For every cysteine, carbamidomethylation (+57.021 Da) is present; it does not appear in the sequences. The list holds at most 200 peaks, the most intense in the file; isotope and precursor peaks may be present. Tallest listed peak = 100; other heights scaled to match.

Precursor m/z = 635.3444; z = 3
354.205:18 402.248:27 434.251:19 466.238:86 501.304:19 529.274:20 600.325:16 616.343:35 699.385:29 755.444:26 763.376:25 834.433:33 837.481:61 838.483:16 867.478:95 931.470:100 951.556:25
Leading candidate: LIFPGVGAFAPAM[Oxidation]DVLNR
Confidence: 90%
Modified residues: oxidation on M13
Precursor error: +4.6 ppm
Bond coverage: 5 of 17
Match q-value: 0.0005
Residues the ladder does not order: L1-A8, F9-A10, P11-A12, D14-V15, L16-R18
Fragment annotation:
  402.248 y3
  616.343 y5
  763.376 y6
  931.470 y8
  466.238 y8^2
  755.444 b8
  699.385 y6-CH4SO

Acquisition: The sample was sourced from Arabidopsis thaliana. Experimental condition: strain: Col-0; time: 2.5 weeks growth; medium: soil, 16 hour photoperiod. Proteins were digested with trypsin. The instrument was Q Exactive.